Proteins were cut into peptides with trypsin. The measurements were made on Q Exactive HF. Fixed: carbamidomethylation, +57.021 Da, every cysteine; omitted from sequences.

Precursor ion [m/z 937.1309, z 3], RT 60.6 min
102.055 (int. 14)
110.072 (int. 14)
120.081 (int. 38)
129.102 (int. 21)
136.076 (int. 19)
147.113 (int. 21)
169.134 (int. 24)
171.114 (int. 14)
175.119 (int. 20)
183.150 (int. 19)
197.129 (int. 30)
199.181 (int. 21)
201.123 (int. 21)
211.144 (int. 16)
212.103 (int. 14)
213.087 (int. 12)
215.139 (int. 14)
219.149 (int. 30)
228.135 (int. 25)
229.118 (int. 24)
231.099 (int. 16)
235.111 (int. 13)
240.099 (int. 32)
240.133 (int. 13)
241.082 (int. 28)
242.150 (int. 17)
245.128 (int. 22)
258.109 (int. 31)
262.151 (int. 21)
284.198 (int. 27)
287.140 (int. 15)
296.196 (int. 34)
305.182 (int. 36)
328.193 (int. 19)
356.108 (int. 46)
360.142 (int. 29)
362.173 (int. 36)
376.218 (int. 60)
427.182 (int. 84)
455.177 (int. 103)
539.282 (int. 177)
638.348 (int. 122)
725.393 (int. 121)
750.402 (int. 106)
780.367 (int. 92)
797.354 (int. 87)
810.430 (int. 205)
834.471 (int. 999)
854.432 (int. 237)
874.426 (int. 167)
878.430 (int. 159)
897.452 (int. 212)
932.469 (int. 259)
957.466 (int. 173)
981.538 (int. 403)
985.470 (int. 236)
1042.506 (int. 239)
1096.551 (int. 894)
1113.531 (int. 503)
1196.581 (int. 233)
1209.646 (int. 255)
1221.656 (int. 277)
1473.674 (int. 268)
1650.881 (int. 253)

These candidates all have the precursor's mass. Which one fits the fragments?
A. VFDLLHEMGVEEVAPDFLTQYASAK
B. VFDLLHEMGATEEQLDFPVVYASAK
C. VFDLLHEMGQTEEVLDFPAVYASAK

Candidate B.

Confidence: confident
Annotation:
y1+ 147.11
y3+ 305.18
y4+ 376.22
y5+ 539.28
y6+ 638.35
y8+ 834.47
y9+ 981.54
y10+ 1096.55
y11+ 1209.65
b3+ 362.17
b6+ 725.39
b7+ 854.43
b8+ 985.47
b9+ 1042.51
b10+ 1113.53
y1-H2O+ 129.10
y2-NH3+ 201.12
b11-H2O+ 1196.58
a2+ 219.15
int(PV-CO) 169.13
int(PV) 197.13
int(TE-H2O) 213.09
int(DL) 229.12
int(TE) 231.10
int(EQ-H2O) 240.10
int(QL) 242.15
int(FP) 245.13
int(EQ) 258.11
int(PVV) 296.20
imm(E) 102.06
imm(H) 110.07
imm(F) 120.08
imm(Y) 136.08